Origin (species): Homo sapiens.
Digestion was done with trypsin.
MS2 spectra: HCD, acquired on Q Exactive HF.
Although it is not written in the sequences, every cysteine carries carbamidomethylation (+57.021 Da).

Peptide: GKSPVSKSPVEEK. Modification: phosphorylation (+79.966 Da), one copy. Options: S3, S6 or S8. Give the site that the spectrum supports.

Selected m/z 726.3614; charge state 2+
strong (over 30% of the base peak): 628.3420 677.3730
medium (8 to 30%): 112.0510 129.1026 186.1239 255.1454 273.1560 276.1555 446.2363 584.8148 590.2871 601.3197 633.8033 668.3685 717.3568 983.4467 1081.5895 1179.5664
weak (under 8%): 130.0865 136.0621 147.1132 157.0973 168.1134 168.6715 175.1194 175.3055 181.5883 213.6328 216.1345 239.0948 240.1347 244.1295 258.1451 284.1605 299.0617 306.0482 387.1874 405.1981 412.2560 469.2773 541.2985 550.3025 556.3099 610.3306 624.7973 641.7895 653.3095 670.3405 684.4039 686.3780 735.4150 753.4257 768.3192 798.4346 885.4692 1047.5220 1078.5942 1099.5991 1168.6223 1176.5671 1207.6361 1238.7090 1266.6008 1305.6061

Ion(s) b6 at 556.3099, b7 at 684.4039 and y6 at 768.3192: match for S8, no match for S6. S8 accounts for b3 at 273.1560, y10++ at 590.2871 and y10 at 1179.5664, which S3 cannot do. The modified site is S8, giving GKSPVSKS(ph)PVEEK.

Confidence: confident
Explained peaks: 147.1132 y1 +K, 276.1555 y2 +E, 405.1981 y3 +E, 601.3197 y5 +PV, 768.3192 y6 +S(ph), 983.4467 y8 +SK, 1179.5664 y10 +PV, 590.2871 y10++, 1266.6008 y11 +S, 633.8033 y11++, 186.1239 b2 +GK, 273.1560 b3 +S, 469.2773 b5 +PV, 556.3099 b6 +S, 684.4039 b7 +K, 1047.5220 b10 +S(ph)PV, 1176.5671 b11 +E, 1305.6061 b12 +E, 653.3095 b12++, 129.1026 y1-H2O, 130.0865 y1-NH3, 258.1451 y2-H2O, 387.1874 y3-H2O, 670.3405 y6-H3PO4, 798.4346 y7-H3PO4, 885.4692 y8-H3PO4, 1081.5895 y10-H3PO4, 541.2985 y10-H3PO4++, 1168.6223 y11-H3PO4, 584.8148 y11-H3PO4++, 624.7973 y11-H2O++, 168.1134 b2-H2O, 255.1454 b3-H2O, 753.4257 b8-H3PO4, 1078.5942 b11-H3PO4, 1207.6361 b12-H3PO4, 677.3730 p-H3PO4++, 717.3568 p-H2O++, 216.1345 int(KS), 284.1605 int(SPV), 412.2560 int(KSPV)